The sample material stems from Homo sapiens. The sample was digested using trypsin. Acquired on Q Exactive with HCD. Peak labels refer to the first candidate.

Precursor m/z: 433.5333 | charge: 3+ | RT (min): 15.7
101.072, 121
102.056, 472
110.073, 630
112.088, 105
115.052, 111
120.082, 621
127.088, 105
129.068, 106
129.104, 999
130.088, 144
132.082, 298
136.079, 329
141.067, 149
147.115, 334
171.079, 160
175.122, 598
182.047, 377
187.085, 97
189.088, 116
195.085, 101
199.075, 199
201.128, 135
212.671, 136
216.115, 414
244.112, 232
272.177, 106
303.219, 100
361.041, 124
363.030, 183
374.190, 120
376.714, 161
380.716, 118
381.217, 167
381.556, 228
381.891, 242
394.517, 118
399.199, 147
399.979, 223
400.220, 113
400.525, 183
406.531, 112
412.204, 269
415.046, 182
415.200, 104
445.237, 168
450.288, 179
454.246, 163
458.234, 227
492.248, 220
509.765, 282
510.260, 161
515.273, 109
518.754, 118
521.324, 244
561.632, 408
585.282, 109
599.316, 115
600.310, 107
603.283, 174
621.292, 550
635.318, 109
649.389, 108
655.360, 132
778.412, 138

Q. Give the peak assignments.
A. immonium Q 101.072 | immonium E 102.056 | immonium R-NH3 112.088 | immonium F 120.082 | y1 175.122 | b2-CH4SO 199.075 | y2 303.219 | y6-H2O^2+ 380.716 | y7-H2O^2+ 445.237 | y3 450.288 | y7^2+ 454.246 | y8-H2O^2+ 509.765 | y8^2+ 518.754 | y4 521.324 | y5 649.389 | y6 778.412

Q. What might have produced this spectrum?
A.
1. DM(ox)EEEQAFKR, 99%

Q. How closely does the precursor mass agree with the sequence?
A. The theoretical value, m/z 433.5276, yields a relative error of +13.2 ppm.